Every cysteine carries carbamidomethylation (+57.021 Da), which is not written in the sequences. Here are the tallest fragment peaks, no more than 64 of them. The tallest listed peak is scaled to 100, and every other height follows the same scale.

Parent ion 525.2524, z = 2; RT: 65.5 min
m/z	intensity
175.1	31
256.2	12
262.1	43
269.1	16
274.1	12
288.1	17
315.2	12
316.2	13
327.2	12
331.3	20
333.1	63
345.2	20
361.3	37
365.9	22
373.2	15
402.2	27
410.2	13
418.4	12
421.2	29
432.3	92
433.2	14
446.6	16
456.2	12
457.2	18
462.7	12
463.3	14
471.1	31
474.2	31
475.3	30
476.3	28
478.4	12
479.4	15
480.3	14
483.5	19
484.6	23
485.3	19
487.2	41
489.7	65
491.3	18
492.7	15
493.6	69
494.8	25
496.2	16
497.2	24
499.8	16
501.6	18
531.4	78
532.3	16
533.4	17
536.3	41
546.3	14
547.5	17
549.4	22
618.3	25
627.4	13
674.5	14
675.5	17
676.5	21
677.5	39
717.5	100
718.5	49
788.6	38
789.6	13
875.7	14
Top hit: M[Oxidation]NAWVAWR (prob. 99%)
Modifications: oxidation on M1 | Molecular formula: C48H68N14O11S | Intensity explained: 37% | Bonds covered: 6 of 7 | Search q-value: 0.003 | From protein: Lysozyme C (LYZ, P00698) | Measured neutral mass: 1048.490 Da | Termini: one end was not made by the enzyme
Peak assignments:
- 175.1: y1
- 361.3: y2
- 432.3: y3
- 531.4: y4
- 717.5: y5
- 788.6: y6
- 262.1: b2
- 333.1: b3
- 618.3: b5
- 315.2: b3-H2O
- 316.2: b3-NH3
- 433.2: y3 13C
- 532.3: y4 13C
- 718.5: y5 13C
- 789.6: y6 13C

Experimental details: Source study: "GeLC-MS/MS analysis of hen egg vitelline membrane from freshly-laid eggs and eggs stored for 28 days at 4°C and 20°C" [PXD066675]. The material is from Gallus gallus. Protein cleavage by trypsin. The instrument used was LTQ Orbitrap Velos. Fragment masses are of low resolution, good to about 0.5 m/z.